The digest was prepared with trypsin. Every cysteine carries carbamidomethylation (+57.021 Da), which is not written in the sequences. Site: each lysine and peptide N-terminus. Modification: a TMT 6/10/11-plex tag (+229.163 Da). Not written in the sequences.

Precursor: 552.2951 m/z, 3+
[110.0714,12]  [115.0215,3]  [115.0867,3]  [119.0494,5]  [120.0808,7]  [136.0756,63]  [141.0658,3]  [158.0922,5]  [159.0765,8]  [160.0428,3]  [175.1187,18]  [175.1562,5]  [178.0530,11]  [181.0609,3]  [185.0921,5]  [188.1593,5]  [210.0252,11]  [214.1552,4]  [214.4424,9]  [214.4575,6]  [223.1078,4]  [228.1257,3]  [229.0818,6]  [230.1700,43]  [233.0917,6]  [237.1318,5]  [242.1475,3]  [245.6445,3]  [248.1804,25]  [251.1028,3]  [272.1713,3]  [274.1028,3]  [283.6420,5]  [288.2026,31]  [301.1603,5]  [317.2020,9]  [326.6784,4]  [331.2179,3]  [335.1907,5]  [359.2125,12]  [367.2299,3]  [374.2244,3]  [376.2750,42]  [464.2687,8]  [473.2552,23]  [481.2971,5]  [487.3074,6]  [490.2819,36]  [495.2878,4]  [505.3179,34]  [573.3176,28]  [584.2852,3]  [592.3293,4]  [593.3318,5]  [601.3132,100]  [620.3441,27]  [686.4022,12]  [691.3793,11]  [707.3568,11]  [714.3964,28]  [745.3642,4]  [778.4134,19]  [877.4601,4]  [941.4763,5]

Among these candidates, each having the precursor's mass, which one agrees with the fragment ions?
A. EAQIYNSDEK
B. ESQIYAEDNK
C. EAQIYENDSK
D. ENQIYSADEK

D

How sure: 0.99
What each peak is: y1 376.28 | y2 505.32 | y3 620.34 | y4 691.38 | y5 778.41 | y6 941.48 | b1 359.21 | b2 473.26 | b3 601.31 | b4 714.40 | b5 877.46 | y2-H2O 487.31 | b3-NH3 584.29 | a1 331.22 | a3 573.32 | a4 686.40 | SA-H2O internal 141.07 | SA internal 159.08 | QI-CO internal 214.16 | YS-CO internal 223.11 | YS-H2O internal 233.09 | QI internal 242.15 | YS internal 251.10 | SAD internal 274.10 | immonium Y 136.08 | cleaved tag 230.17